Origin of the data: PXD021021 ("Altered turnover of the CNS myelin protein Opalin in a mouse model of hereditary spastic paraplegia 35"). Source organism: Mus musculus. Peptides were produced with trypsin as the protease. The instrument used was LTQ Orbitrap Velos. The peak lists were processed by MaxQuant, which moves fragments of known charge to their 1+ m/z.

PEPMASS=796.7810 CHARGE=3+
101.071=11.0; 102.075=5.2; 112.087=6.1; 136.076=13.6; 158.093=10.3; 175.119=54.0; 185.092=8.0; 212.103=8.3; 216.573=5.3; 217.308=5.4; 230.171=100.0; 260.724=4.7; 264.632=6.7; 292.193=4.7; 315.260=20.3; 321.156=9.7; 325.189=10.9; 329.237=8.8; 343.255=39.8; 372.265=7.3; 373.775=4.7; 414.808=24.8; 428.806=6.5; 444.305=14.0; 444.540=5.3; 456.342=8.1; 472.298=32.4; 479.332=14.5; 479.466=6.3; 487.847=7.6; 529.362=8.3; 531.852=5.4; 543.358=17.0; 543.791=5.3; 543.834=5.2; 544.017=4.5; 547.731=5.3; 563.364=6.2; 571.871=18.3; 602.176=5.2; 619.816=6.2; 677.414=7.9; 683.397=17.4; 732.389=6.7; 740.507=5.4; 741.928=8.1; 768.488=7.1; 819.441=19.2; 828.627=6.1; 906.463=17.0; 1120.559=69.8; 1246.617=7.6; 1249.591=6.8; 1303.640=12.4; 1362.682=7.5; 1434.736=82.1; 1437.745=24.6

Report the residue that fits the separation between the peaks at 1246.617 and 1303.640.
A residue mass of 57.021, that of glycine (G), matches the observed gap of 57.023.

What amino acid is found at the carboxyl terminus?
R (arginine).

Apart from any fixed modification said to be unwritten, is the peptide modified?
Yes, modified as follows: a TMT 6/10/11-plex tag on the N-terminus and a TMT 6/10/11-plex tag on K2.

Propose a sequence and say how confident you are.
[+229.1629]-VK[+229.1629]GITQGPNESPSAFLER
Posterior probability: 99%

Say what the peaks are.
{"101.07": "imm Q", "112.09": "imm R-NH3", "158.09": "y1-NH3", "175.12": "y1", "230.17": "tag ion", "329.24": "b1", "372.27": "b3^2", "428.81": "b4^2", "479.33": "b5^2", "543.36": "b6^2", "563.36": "b7-NH3^2", "571.87": "b7^2", "677.41": "b9^2", "741.93": "b10^2", "819.44": "y7", "906.46": "y8", "1246.62": "y11", "1303.64": "y12"}

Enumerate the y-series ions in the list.
y1, y7, y8, y11 and y12.

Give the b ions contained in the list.
b1, b3, b4, b5, b6, b7, b9 and b10.

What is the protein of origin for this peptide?
Gag-Pol polyprotein (gag-pro-pol, G4V4Z1), residues 352 to 369; it is shared, with other genes numbering 10.

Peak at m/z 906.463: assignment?
Ion y8 is the peak at m/z 906.463: the last 8 residues (SPSAFLER), charge 1+.